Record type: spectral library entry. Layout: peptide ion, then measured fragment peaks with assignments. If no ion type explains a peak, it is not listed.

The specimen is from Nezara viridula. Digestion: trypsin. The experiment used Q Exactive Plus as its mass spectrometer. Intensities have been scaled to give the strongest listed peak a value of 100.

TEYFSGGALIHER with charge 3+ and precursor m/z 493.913
> 203.103; 100 "a(2)"
> 136.076; 86 "Y immonium"
> 939.498; 80 "y(9)"
> 231.097; 71 "b(2)"
> 283.144; 67 "int(YF-CO)"
> 120.081; 61 "F immonium"
> 441.220; 42 "y(3)"
> 554.304; 37 "y(4)"
> 199.180; 36 "int(LI-CO)"
> 251.150; 35 "int(IH)"
> 470.253; 34 "y(9)^2"
> 852.466; 34 "y(8)"
> 667.386; 21 "y(5)"
> 175.119; 20 "y(1)"
> 227.175; 20 "int(LI)"
> 426.736; 20 "y(8)^2"
> 311.138; 17 "int(YF)"
> 110.072; 17 "H immonium"
> 543.789; 15 "y(10)^2"
> 207.113; 13 "int(FS-CO)"
> 795.444; 11 "y(7)"
> 304.160; 11 "y(2)"
> 223.155; 11 "int(IH-CO)"
> 364.233; 11 "int(LIH)"
> 738.422; 9 "y(6)"
> 398.228; 9 "y(7)^2"
> 273.118; 8 "int(SGGA)"
> 369.717; 7 "y(6)^2"
> 202.082; 7 "int(SGG)"
> 1086.563; 4 "y(10)"
> 102.055; 4 "E immonium"
> 394.163; 4 "b(3)"
> 265.118; 4 "int(EY-CO)"
> 157.133; 4 "int(AL-CO)"
> 625.322; 3 "y(11)^2"
> 235.106; 3 "int(FS)"
> 424.192; 3 "y(3)-NH3"
> 221.113; 3 "y(3)^2"
> 334.198; 3 "y(5)^2"
> 185.129; 2 "int(AL)"
> 145.061; 2 "int(SG)"
> 277.654; 2 "y(4)^2"
> 293.112; 2 "int(EY)"
Conf.: 0.99